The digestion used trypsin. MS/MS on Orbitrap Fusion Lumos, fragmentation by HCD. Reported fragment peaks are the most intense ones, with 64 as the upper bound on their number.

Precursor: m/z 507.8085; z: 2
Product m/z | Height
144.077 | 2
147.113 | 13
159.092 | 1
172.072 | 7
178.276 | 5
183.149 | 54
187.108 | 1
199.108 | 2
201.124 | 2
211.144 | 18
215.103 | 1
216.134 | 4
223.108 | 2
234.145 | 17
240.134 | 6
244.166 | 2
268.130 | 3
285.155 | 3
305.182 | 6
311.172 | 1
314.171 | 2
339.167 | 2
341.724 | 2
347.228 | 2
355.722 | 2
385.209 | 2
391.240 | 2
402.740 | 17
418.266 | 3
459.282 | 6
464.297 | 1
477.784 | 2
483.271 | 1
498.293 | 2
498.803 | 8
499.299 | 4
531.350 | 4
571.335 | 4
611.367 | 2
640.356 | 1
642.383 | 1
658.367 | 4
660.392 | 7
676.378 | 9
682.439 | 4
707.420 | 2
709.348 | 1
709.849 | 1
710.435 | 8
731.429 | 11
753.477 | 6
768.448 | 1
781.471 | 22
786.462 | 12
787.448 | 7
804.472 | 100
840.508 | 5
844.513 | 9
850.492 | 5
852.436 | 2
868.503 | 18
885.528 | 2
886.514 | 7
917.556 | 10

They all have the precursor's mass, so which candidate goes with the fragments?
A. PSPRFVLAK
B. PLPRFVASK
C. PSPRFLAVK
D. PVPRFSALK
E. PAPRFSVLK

B: PLPRFVASK. b and y ions that find a matching peak: 4 for A, 16 for B, 4 for C, 5 for D and 4 for E.

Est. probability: 0.99
Explained peaks: y7 (804.472) | a2 (183.149) | b7 (781.471) | b2 (211.144) | b8 (868.503) | y2 (234.145) | y7^2+ (402.740) | y1 (147.113) | y7-H2O (786.462) | y8 (917.556) | b6 (710.435) | precursor-H2O^2+ (498.803) | y7-NH3 (787.448) | a7 (753.477) | y8^2+ (459.282) | y3 (305.182) | b8-H2O (850.492) | a8 (840.508) | internal PRFVAS (658.367) | internal PRFVA (571.335) | precursor-NH3^2+ (499.299) | a6 (682.439) | y2-H2O (216.134) | b5 (611.367) | b7^2+ (391.240) | y6 (707.420) | b6^2+ (355.722) | b4 (464.297)